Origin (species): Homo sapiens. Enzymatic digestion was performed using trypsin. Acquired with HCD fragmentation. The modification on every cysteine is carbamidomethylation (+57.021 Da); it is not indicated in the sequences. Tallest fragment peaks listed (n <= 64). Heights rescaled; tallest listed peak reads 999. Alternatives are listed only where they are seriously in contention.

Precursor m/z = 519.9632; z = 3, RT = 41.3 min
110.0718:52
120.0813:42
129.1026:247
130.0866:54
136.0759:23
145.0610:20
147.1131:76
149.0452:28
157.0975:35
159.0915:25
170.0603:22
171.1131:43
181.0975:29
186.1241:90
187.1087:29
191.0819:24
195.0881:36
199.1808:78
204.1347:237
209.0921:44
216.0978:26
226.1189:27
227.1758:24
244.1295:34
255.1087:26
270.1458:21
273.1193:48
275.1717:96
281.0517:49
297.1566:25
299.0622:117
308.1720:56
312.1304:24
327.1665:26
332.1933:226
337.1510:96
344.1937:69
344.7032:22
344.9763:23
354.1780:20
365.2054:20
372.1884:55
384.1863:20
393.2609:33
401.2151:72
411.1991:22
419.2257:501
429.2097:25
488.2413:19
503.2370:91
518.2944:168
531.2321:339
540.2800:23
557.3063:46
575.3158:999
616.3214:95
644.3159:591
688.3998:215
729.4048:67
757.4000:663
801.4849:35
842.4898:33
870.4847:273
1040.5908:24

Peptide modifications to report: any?
Yes. On the peptide: cyclisation to pyroglutamate on the N-terminus.

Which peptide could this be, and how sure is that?
[Gln->pyro-Glu]-QPQGHLLLIGVSGAGK
Certainty: 99%

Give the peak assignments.
575.3158	y7
757.4000	b7
644.3159	b6
419.2257	y5
531.2321	b5
870.4847	b8
129.1026	y1-18
204.1347	y2
332.1933	y4
688.3998	y8
518.2944	y6
337.1510	b3
275.1717	y3
616.3214	a6
503.2370	a5
186.1241	y2-18
199.1808	LL-28 internal
147.1131	y1
401.2151	y5-18
729.4048	a7
308.1720	GHL internal
130.0866	y1-17
110.0718	imm. H
273.1193	SGAG internal
557.3063	y7-18
209.0921	b2
171.1131	IG internal
195.0881	GH internal
801.4849	y9
157.0975	GV internal
244.1295	GVS internal
842.4898	a8
181.0975	a2
187.1087	y2-17
226.1189	PQ internal
216.0978	SGA internal
1040.5908	b10
227.1758	LL internal
191.0819	b2-18
344.7032	y8^2
145.0610	SG internal

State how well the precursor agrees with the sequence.
The mass error is +0.2 ppm, as the calculated m/z is 519.9631.

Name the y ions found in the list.
y1, y2, y3, y4, y5, y6, y7, y8 and y9.

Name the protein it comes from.
Cytoplasmic dynein 1 heavy chain 1 (DYNC1H1, Q14204), residues 2928 to 2943.

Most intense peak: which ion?
The m/z 575.3158 peak is y7, meaning the last 7 residues (GVSGAGK), charge 1+.